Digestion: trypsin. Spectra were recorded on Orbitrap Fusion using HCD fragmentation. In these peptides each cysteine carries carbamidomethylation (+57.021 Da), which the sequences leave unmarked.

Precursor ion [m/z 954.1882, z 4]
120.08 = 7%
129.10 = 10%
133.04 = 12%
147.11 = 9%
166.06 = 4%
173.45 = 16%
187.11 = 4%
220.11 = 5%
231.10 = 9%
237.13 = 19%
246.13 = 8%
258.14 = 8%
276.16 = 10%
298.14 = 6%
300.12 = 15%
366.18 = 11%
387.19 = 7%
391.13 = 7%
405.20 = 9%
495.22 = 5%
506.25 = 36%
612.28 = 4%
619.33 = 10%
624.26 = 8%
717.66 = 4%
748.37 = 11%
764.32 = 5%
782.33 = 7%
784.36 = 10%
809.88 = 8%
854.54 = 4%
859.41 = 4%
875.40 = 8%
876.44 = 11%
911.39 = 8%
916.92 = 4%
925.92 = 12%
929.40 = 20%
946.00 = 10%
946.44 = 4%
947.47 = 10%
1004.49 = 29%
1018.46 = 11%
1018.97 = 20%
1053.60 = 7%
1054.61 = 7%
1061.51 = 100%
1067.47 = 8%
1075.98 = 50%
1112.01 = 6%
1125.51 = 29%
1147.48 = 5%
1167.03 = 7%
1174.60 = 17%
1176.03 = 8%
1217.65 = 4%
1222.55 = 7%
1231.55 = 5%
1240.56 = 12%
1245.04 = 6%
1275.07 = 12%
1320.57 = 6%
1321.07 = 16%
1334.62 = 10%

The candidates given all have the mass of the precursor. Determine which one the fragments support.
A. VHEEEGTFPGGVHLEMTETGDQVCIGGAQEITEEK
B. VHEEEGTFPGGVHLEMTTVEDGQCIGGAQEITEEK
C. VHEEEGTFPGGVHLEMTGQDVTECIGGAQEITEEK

C; VHEEEGTFPGGVHLEMTGQDVTECIGGAQEITEEK.

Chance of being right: 99%
Matched peaks: 147.11 y1 +K, 276.16 y2 +E, 405.20 y3 +E, 506.25 y4 +T, 619.33 y5 +I, 748.37 y6 +E, 876.44 y7 +Q, 947.47 y8 +A, 1004.49 y9 +G, 1061.51 y10 +G, 1174.60 y11 +I, 1334.62 y12 +C, 237.13 b2 +VH, 366.18 b3 +E, 495.22 b4 +E, 624.26 b5 +E, 782.33 b7 +GT, 929.40 b8 +F, 809.88 b15++, 875.40 b16++ +M, 925.92 b17++ +T, 1018.46 b19++ +GQ, 1075.98 b20++ +D, 717.66 b20+++, 1125.51 b21++ +V, 1176.03 b22++ +T, 784.36 b22+++, 1240.56 b23++ +E, 1320.57 b24++ +C, 129.10 y1-H2O, 258.14 y2-H2O, 387.19 y3-H2O, 859.41 y7-NH3, 764.32 b7-H2O, 911.39 b8-H2O, 916.92 b17-H2O++, 1067.47 b20-NH3++, 1167.03 b22-H2O++, 1231.55 b23-H2O++, 231.10 TE internal, 391.13 TEC internal, 120.08 imm. F, 133.04 imm. C(cam), 1018.97 b19++ M+1, 1321.07 b24++ M+1